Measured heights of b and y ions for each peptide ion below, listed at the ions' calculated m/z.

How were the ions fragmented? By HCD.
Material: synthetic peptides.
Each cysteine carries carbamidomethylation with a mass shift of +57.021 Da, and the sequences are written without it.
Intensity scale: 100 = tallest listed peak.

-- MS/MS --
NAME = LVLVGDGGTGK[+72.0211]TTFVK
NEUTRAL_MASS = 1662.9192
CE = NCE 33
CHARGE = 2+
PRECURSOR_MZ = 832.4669
#Product m/z	int	label
147.113	7	y1
213.160	100	b2
246.181	6	y2
326.244	39	b3
393.250	5	y3
425.312	3	b4
494.297	12	y4
595.345	15	y5
597.361	1	b6
620.314	1	y12++
669.849	1	y13++
795.461	4	y6
852.483	14	y7
953.530	6	y8
1010.552	8	y9
1067.573	27	y10
1069.589	3	b11
1182.600	11	y11
1239.622	60	y12
1338.690	22	y13
1451.774	9	y14

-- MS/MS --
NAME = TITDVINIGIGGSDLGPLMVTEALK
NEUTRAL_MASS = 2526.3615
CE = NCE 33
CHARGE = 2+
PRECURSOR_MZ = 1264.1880
#Product m/z	int	label
147.113	8	y1
215.139	52	b2
260.197	11	y2
316.187	11	b3
331.234	18	y3
431.214	71	b4
460.277	16	y4
530.282	58	b5
561.324	48	y5
643.366	19	b6
660.393	34	y6
757.409	22	b7
791.433	31	y7
829.445	1	y17++
870.493	30	b8
904.517	2	y8
927.515	5	b9
1001.570	45	y9
1040.599	5	b10
1058.591	62	y10
1171.676	41	y11
1286.702	16	y12
1373.734	13	y13
1430.756	26	y14
1469.785	11	b15
1487.777	98	y15
1600.861	19	y16
1623.859	2	b17
1657.883	100	y17
1770.967	14	y18
1867.983	3	b19
1885.010	17	y19
1998.094	6	y20

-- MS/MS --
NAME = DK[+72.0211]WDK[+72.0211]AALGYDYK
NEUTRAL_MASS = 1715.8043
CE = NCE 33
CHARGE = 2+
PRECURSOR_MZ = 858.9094
#Product m/z	int	label
147.113	21	y1
310.176	52	y2
316.150	100	b2
425.203	24	y3
502.230	35	b3
588.266	15	y4
617.257	6	b4
645.288	62	y5
701.338	2	y11++
758.372	35	y6
817.373	7	b5
829.409	44	y7
888.410	5	b6
900.446	42	y8
959.447	3	b7
1100.562	22	y9
1215.589	37	y10
1401.668	26	y11

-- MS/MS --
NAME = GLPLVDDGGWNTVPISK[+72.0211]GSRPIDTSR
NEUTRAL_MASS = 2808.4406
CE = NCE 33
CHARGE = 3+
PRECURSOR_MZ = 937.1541
#Product m/z	int	label
171.113	4	b2
175.119	31	y1
268.166	25	b3
363.199	74	y3
381.250	14	b4
478.226	3	y4
480.318	6	b5
494.762	5	y9++
594.820	2	y10++
638.336	7	y11++
688.362	14	y6
743.405	77	y13++
792.939	20	y14++
843.463	28	y15++
844.464	9	y7
900.484	44	y16++
993.524	23	y17++
1022.035	25	y18++
1050.545	87	y19++
1108.059	59	y20++
1165.572	100	y21++
1215.106	62	y22++
1271.648	22	y23++
1320.175	11	y24++
1376.717	12	y25++
1485.802	4	y13

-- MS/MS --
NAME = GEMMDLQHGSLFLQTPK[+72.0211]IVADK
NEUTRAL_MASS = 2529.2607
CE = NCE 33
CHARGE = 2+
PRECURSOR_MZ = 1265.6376
#Product m/z	int	label
147.113	25	y1
187.071	13	b2
262.140	44	y2
318.112	25	b3
333.177	57	y3
432.245	58	y4
545.329	29	y5
564.179	13	b5
677.263	14	b6
745.445	7	y6
805.322	6	b7
842.498	100	y7
863.480	10	y15++
942.381	35	b8
943.546	29	y8
999.402	16	b9
1071.604	10	y9
1086.434	22	b10
1107.085	3	y19++
1184.688	13	y10
1199.518	26	b11
1331.757	13	y11
1346.587	35	b12
1444.841	7	y12
1459.671	26	b13
1531.873	4	y13
1587.729	27	b14
1588.895	12	y14
1688.777	18	b15
1725.953	15	y15
1985.946	4	b17

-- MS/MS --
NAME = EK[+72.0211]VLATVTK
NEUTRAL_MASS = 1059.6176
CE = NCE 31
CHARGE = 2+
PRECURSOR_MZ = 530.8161
#Product m/z	int	label
147.113	20	y1
248.160	42	y2
260.160	1	y5++
307.181	1	b5++
330.166	35	b2
347.229	19	y3
366.237	1	y7++
429.234	12	b3
448.277	34	y4
466.295	17	y8++
519.314	64	y5
542.318	3	b4
613.356	1	b5
632.398	100	y6
714.403	1	b6
731.466	100	y7
931.582	2	y8